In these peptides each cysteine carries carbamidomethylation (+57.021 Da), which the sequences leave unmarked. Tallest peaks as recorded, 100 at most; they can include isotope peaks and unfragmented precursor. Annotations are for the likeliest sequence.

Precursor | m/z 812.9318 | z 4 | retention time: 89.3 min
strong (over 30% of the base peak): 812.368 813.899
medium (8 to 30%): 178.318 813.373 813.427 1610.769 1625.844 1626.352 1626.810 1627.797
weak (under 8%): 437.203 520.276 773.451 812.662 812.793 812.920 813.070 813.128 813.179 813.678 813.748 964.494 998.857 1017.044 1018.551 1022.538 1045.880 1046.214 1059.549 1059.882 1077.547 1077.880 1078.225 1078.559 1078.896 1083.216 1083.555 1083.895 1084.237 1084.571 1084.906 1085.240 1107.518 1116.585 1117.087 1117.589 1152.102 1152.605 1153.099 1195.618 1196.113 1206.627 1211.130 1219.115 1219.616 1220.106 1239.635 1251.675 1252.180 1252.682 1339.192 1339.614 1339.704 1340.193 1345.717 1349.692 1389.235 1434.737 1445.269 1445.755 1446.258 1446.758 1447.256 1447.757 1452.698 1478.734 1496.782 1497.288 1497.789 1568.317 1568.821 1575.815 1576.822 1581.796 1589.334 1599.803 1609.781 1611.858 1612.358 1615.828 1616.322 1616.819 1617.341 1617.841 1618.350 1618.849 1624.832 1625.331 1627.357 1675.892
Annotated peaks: z22^2 1022.538; z24^2 1116.585; z25^2 1152.102; z26^2 1195.618; z29^2 1339.192; z31^2 1445.269; c8 773.451; c11 1018.551; c13 1206.627; c17 1575.815; c26^2 1251.675; c28^2 1345.717; c29^2 1389.235; c32^2 1496.782; z11+1 964.494; z14+1 1219.616; z17+1 1576.822; z18+1 1675.892; z24^2 13C 1117.087; z24^2 13C2 1117.589; z25^2 13C 1152.605; z25^2 13C2 1153.099; z26^2 13C 1196.113; c26^2 13C 1252.180; c26^2 13C2 1252.682; z29^2 13C 1339.704; c32^2 13C 1497.288; c32^2 13C2 1497.789
Peptide matches:
1. GQGTLVTVSSASTKGPSVFPLAPSSKSTSGGTAAL (99%)
Elemental formula: C140H234N38O50
Cleavages seen: 12 of 34
Precursor neutral mass: 3247.698 Da
Residues the ladder does not order: G1-T4, L5-V6, T7-V8, S12-T13, K14-S17, V18-K26, S27-T28, G30-T32, A33-L35

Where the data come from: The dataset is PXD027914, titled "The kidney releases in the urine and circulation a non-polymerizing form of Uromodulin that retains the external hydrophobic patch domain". The sample was sourced from Homo sapiens. Sample conditions: method: Orbitrap Fusion Lumos, chymotrypsin digest, EThcD. Enzymatic digestion was performed using chymotrypsin. Fragmentation technique: EThcD.